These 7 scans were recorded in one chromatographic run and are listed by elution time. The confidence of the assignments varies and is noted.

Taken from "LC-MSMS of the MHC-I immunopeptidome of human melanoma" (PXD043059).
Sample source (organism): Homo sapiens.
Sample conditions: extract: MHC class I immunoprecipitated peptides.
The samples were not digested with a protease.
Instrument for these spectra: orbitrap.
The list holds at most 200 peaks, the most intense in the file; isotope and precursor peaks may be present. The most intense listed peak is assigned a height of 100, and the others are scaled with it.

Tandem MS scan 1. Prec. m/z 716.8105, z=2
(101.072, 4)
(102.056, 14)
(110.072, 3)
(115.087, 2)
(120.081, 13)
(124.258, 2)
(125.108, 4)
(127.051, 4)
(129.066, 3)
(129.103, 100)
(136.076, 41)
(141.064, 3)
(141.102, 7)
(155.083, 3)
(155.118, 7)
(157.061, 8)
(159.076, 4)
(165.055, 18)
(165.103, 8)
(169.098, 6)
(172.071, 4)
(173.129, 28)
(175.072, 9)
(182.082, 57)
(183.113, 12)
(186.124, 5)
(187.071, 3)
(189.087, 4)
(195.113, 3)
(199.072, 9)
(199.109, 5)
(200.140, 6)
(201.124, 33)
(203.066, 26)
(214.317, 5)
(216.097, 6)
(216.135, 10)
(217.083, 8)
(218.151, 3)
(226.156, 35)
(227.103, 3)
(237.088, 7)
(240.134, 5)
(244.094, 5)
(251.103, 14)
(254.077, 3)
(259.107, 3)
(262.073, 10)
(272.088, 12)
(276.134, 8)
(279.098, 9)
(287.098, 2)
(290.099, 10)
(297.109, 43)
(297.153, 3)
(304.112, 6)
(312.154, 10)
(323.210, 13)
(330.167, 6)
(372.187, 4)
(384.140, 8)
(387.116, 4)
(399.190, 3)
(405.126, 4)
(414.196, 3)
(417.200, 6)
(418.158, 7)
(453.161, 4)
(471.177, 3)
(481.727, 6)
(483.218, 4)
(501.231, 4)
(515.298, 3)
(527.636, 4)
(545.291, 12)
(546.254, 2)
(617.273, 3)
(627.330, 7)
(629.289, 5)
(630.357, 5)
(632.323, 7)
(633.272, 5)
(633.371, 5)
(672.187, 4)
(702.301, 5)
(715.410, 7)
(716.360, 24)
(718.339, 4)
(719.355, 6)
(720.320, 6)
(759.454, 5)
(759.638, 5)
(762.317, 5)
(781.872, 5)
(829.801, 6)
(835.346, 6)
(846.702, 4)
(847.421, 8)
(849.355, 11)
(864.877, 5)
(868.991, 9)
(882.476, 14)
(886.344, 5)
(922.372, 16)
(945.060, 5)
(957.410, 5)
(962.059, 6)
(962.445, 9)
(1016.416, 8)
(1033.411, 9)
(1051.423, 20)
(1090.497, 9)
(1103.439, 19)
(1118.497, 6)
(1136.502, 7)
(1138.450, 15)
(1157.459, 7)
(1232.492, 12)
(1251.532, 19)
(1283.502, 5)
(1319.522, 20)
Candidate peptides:
  LSESKSSQDSSDY, 99%
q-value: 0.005; From protein: Serine/threonine-protein kinase mTOR (MTOR, P42345)
Fragment matches: Imm-Q = 101.072 | Imm-E = 102.056 | Imm-Y = 136.076 | a2 = 173.129 | y1 = 182.082 | b2-18 = 183.113 | b2 = 201.124 | internal DSS-18 = 272.088 | y2-18 = 279.098 | internal DSS = 290.099 | y2 = 297.109 | internal SES = 304.112 | b3-18 = 312.154 | b3 = 330.167 | y3 = 384.140 | b4-18 = 399.190 | internal DSSD = 405.126 | b4 = 417.200 | internal SSQD = 418.158 | y4-18 = 453.161 | y4 = 471.177 | b9^2+ = 481.727 | b5 = 545.291 | b12-18^2+ = 617.273 | b6 = 632.323 | b7 = 719.355 | b8 = 847.421 | b9 = 962.445 | y9 = 1016.416 | y10 = 1103.439 | b11-18 = 1118.497 | b11 = 1136.502 | y11 = 1232.492 | b12 = 1251.532 | y12 = 1319.522

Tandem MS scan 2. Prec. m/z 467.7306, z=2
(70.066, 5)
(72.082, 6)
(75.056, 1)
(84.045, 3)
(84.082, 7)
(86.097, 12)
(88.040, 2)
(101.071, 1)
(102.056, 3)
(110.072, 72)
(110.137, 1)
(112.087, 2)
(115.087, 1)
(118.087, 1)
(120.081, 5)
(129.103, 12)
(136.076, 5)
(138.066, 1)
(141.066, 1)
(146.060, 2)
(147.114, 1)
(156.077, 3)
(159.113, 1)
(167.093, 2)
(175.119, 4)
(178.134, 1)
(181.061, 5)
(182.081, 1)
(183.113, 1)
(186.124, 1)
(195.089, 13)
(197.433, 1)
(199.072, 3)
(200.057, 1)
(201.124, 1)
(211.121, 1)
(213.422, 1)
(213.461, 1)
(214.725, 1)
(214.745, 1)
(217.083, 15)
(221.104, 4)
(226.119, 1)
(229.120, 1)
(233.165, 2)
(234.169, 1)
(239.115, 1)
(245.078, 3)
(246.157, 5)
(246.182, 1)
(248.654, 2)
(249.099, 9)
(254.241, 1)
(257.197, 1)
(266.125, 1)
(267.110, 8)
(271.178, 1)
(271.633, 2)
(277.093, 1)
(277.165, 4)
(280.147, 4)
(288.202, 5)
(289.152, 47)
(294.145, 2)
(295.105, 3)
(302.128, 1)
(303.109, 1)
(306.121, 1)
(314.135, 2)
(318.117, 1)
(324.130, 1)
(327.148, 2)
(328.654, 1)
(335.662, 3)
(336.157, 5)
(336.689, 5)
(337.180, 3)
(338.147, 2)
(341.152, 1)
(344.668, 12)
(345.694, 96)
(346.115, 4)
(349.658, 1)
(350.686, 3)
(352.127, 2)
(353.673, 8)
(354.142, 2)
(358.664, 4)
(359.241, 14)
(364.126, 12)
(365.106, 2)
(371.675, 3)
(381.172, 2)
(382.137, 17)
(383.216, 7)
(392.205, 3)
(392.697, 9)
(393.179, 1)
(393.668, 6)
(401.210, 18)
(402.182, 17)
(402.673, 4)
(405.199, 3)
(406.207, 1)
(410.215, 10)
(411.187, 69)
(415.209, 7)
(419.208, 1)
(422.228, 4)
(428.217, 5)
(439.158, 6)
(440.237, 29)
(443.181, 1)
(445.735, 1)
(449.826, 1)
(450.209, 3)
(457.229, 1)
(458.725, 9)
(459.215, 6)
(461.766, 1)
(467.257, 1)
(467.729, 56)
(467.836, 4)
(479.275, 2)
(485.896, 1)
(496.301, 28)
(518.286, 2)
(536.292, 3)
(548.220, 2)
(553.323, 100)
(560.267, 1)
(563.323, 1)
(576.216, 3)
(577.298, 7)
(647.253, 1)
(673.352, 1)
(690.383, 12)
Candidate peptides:
  DEHGHARI, 99%
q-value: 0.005; From protein: G protein-coupled receptor kinase 3 (GRK3, P35626)
Fragment matches: Imm-E-18 = 84.045 | Imm-L/I = 86.097 | a1 = 88.040 | Imm-E = 102.056 | Imm-H = 110.072 | Imm-R-17 = 112.087 | internal HG-28 = 167.093 | internal HG = 195.089 | a2 = 217.083 | internal EH-28 = 239.115 | b2 = 245.078 | y4^2+ = 248.654 | internal EH-18 = 249.099 | internal GHA = 266.125 | internal EH = 267.110 | y2-17 = 271.178 | y5^2+ = 277.165 | y2 = 288.202 | b6^2+ = 324.130 | y6-17^2+ = 337.180 | y6^2+ = 345.694 | a3 = 354.142 | y3 = 359.241 | b3-18 = 364.126 | b3 = 382.137 | b7-18^2+ = 393.179 | b7-17^2+ = 393.668 | y7-18^2+ = 401.210 | b7^2+ = 402.182 | y7^2+ = 410.215 | internal GHAR = 422.228 | b4 = 439.158 | parent-18^2+ = 458.725 | parent-17^2+ = 459.215 | parent^2+ = 467.729 | y4-17 = 479.275 | y4 = 496.301 | y5-17 = 536.292 | a5 = 548.220 | y5 = 553.323 | b5 = 576.216 | b6 = 647.253 | y6-17 = 673.352 | y6 = 690.383

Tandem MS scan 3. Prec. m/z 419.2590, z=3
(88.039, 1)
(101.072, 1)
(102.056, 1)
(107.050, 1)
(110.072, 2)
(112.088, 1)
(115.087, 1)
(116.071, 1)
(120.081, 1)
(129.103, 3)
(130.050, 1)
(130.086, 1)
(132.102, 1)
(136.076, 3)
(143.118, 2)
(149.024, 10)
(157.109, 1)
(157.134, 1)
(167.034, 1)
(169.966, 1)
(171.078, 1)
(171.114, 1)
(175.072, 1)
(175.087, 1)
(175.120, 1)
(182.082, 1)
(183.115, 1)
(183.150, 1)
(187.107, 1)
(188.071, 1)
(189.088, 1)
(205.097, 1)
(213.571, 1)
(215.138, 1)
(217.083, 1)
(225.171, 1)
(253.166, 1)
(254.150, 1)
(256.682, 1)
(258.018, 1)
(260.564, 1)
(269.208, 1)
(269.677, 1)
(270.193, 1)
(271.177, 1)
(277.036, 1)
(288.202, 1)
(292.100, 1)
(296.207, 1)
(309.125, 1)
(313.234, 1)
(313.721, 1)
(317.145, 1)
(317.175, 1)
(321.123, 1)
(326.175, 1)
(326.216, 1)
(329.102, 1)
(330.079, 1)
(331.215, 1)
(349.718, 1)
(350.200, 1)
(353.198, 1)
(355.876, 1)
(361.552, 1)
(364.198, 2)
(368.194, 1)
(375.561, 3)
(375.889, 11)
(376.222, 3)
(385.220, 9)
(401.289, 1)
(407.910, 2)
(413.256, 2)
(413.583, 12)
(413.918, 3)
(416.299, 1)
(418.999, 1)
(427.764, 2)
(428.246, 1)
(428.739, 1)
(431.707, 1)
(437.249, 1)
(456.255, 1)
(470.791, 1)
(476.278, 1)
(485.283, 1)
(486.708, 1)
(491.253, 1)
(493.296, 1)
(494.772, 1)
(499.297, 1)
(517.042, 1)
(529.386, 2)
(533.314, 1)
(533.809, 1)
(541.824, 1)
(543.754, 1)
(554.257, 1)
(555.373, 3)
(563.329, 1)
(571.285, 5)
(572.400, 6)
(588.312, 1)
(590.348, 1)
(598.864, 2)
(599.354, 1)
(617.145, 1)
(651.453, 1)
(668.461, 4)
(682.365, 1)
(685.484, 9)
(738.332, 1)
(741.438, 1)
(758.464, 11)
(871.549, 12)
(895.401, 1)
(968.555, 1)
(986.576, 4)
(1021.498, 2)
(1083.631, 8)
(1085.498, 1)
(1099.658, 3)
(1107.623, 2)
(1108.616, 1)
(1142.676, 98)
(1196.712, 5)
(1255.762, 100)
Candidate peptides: no peptide assigned

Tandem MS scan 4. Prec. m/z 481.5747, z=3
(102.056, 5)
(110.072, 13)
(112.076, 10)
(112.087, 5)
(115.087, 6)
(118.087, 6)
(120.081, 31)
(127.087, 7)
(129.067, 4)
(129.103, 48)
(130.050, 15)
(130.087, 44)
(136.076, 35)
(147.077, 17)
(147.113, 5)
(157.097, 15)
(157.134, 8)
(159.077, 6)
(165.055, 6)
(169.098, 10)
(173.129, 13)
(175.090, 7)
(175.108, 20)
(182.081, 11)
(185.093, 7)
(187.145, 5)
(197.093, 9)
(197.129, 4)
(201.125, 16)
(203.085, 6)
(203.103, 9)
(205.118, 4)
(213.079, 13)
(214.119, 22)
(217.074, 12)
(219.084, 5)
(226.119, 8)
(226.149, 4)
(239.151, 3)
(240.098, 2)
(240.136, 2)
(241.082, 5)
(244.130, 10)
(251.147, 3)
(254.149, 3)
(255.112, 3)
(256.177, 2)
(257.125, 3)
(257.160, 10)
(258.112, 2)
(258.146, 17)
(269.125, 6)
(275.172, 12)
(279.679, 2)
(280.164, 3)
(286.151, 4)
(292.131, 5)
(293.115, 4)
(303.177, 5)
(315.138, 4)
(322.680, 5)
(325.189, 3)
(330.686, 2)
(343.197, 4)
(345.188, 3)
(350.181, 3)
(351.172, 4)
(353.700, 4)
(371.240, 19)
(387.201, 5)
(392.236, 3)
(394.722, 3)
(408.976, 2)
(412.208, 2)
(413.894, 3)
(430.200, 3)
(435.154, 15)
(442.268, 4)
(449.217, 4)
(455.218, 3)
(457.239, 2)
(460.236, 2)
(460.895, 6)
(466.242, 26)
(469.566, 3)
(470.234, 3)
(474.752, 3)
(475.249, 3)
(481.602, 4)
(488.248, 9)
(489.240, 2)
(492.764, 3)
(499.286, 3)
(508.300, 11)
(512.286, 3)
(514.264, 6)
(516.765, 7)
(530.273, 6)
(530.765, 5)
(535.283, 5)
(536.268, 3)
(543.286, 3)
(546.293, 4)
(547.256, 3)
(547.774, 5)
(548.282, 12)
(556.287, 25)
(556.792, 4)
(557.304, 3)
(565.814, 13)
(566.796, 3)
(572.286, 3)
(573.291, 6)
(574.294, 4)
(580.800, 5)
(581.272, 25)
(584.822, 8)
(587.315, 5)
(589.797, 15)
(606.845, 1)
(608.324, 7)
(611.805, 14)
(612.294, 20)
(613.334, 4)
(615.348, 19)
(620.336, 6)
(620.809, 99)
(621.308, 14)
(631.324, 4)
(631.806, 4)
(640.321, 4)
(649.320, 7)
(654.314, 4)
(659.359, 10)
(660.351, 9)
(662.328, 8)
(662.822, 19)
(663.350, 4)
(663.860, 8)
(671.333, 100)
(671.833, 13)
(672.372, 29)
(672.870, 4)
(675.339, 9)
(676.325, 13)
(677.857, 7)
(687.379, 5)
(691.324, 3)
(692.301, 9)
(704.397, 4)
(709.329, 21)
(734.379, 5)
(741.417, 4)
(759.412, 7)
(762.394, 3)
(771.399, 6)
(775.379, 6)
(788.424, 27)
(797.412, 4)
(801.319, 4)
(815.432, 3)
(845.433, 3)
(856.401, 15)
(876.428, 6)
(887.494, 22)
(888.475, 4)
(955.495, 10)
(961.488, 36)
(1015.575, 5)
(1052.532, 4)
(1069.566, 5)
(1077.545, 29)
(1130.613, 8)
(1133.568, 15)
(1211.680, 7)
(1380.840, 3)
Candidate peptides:
  TTERVFQDRQY, 99%
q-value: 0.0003
Fragment matches: Imm-E = 102.056 | Imm-R-17 = 112.087 | Imm-F = 120.081 | Imm-Y = 136.076 | a2 = 175.108 | y1 = 182.081 | b2-18 = 185.093 | b2 = 203.103 | y2-18 = 292.131 | y2-17 = 293.115 | internal TER = 387.201 | y3-17 = 449.217 | y3 = 466.242 | b4-18 = 470.234 | b4 = 488.248 | b8^2+ = 489.240 | y8-17^2+ = 547.774 | y8^2+ = 556.287 | y8^2+ isotope = 556.792 | y4 = 581.272 | b5 = 587.315 | y9-18^2+ = 611.805 | y9-17^2+ = 612.294 | y9^2+ = 620.809 | y9^2+ isotope = 621.308 | b10^2+ = 631.324 | y10-18^2+ = 662.328 | y10-17^2+ = 662.822 | y10^2+ = 671.333 | y10^2+ isotope = 671.833 | y5-18 = 691.324 | y5-17 = 692.301 | y5 = 709.329 | b6 = 734.379 | y6 = 856.401 | b9 = 1133.568

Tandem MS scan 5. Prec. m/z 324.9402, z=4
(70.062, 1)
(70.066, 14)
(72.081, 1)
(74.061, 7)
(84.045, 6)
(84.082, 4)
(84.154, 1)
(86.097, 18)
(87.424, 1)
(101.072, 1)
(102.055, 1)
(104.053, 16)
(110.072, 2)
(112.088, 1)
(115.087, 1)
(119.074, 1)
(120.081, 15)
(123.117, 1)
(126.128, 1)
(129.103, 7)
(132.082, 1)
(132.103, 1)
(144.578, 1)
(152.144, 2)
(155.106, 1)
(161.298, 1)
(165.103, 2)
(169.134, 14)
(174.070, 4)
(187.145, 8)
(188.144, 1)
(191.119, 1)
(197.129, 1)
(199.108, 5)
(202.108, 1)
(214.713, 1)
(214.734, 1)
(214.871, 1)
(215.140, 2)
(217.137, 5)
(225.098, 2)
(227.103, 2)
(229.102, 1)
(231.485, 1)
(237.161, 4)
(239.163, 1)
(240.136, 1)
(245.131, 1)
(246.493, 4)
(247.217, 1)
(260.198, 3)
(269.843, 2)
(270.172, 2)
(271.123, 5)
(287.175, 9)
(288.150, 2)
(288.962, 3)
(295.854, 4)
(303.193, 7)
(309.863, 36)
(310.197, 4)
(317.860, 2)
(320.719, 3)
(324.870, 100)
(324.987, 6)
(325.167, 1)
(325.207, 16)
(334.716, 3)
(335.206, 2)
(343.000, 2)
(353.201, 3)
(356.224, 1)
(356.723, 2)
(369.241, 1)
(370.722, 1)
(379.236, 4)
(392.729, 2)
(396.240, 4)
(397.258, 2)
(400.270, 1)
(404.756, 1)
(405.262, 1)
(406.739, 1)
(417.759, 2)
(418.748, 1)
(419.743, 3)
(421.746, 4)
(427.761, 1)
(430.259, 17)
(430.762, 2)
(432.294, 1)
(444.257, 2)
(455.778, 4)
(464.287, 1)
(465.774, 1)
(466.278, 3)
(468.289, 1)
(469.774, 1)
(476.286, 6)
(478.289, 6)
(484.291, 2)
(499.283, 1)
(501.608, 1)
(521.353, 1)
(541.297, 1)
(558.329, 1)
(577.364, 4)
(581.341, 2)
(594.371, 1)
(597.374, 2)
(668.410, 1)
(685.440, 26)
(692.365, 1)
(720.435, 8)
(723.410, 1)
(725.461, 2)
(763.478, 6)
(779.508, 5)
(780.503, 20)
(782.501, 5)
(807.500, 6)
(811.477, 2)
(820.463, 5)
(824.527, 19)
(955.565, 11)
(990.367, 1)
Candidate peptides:
  TLMPEKLSHKL, 99%
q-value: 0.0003; From protein: Small ribosomal subunit protein uS7m (MRPS7, Q9Y2R9)
Fragment matches: Imm-P = 70.066 | a1 = 74.061 | Imm-E-18 = 84.045 | Imm-K-17 = 84.082 | Imm-L/I = 86.097 | Imm-E = 102.055 | Imm-M = 104.053 | Imm-H = 110.072 | y1 = 132.103 | a2 = 187.145 | b2-18 = 197.129 | b2 = 215.140 | y2 = 260.198 | y8^3+ = 317.860 | y3 = 397.258 | y7^2+ = 427.761 | y4-18 = 466.278 | y8^2+ = 476.286 | y4 = 484.291 | y5 = 597.374

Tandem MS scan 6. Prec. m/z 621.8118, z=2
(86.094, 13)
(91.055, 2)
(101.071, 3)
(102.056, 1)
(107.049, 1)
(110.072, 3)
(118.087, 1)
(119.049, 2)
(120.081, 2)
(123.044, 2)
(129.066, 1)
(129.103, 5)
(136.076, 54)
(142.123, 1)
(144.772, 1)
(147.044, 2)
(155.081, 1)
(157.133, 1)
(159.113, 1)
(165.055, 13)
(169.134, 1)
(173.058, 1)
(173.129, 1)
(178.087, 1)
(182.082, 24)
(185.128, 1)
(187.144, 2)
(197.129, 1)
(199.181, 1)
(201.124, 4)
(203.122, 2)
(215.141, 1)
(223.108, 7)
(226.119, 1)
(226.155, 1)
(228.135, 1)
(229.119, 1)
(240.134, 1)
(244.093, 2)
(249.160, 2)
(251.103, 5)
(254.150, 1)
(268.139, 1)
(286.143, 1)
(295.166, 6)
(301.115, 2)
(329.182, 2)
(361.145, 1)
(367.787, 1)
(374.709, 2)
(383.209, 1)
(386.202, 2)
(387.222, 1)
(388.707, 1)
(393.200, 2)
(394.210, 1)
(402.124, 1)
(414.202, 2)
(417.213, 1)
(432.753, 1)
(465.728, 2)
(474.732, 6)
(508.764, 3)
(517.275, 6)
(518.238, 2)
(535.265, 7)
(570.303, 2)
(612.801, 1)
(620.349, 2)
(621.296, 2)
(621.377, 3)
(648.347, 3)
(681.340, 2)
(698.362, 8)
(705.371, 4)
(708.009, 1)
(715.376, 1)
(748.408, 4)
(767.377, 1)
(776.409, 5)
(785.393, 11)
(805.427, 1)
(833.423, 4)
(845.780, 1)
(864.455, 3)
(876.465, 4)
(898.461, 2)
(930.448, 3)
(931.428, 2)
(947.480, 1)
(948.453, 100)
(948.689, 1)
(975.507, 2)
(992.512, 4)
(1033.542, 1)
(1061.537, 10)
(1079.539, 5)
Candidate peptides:
  YSQRLGAGDLY, 99%
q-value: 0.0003; From protein: AarF domain-containing protein kinase 1 (ADCK1, Q86TW2)
Fragment matches: Imm-Q = 101.071 | internal GA = 129.066 | Imm-Y = 136.076 | internal GD = 173.058 | y1 = 182.082 | internal DL-28 = 201.124 | a2 = 223.108 | internal DL = 229.119 | internal AGD = 244.093 | b2 = 251.103 | internal GDL = 286.143 | y2 = 295.166 | internal GAGD = 301.115 | b3-18 = 361.145 | b7^2+ = 388.707 | b8^2+ = 417.213 | b9-18^2+ = 465.728 | b9^2+ = 474.732 | b4-17 = 518.238 | b4 = 535.265 | parent-18^2+ = 612.801 | a5 = 620.349 | b5 = 648.347 | b6 = 705.371 | a7 = 748.408 | b7 = 776.409 | b8 = 833.423 | y8 = 864.455 | b9-18 = 930.448 | b9-17 = 931.428 | b9 = 948.453 | y9 = 992.512 | a10 = 1033.542 | b10 = 1061.537 | y10 = 1079.539

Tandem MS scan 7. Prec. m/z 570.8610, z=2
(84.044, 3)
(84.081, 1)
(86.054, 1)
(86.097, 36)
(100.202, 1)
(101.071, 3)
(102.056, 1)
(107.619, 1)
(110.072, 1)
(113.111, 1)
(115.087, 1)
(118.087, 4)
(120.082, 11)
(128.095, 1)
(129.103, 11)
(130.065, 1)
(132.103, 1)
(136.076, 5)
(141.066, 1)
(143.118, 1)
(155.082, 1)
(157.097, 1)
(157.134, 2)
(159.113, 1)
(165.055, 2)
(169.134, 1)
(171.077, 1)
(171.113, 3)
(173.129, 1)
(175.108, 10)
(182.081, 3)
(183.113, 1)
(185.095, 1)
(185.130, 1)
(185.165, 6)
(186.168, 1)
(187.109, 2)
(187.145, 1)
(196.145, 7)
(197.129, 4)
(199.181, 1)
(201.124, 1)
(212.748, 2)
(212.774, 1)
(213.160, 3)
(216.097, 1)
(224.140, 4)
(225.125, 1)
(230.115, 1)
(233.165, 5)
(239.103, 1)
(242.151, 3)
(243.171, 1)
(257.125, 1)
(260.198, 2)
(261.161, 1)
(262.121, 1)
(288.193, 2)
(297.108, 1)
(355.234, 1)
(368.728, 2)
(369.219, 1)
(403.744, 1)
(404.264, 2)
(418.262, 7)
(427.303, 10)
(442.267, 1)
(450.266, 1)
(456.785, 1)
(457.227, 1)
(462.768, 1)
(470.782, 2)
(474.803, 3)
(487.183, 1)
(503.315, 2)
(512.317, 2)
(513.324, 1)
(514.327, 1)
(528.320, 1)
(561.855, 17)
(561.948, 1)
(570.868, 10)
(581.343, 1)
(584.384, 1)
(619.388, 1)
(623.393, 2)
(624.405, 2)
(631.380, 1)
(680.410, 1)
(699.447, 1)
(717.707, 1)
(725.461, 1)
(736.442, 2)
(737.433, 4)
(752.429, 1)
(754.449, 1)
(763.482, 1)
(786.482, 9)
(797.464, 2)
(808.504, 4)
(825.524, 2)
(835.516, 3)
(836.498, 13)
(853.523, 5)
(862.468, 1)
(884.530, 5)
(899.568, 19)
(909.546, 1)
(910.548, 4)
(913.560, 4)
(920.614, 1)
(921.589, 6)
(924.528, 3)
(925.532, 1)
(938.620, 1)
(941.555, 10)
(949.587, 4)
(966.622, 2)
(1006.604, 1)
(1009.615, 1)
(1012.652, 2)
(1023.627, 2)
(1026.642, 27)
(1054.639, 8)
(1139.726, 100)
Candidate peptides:
  QLISRVGVIGV, 99%
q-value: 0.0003; From protein: Golgi pH regulator A (GPR89A, B7ZAQ6)
Fragment matches: Imm-Q-17 = 84.044 | Imm-L/I = 86.097 | a1 = 101.071 | y1 = 118.087 | y2-18 = 157.097 | y2 = 175.108 | b2-18 = 224.140 | b2-17 = 225.125 | b2 = 242.151 | y3 = 288.193 | b3 = 355.234 | b7-18^2+ = 368.728 | b7-17^2+ = 369.219 | b8-18^2+ = 418.262 | b4 = 442.267 | b9-18^2+ = 474.803 | b10-18^2+ = 503.315 | b10^2+ = 512.317 | parent-18^2+ = 561.855 | b5-17 = 581.343 | b6-17 = 680.410 | y7 = 699.447 | b7-18 = 736.442 | b7-17 = 737.433 | b7 = 754.449 | y8 = 786.482 | b8-18 = 835.516 | b8-17 = 836.498 | b8 = 853.523 | y9 = 899.568 | a9 = 938.620 | b9-17 = 949.587 | b9 = 966.622 | b10-17 = 1006.604 | y10 = 1012.652 | b10 = 1023.627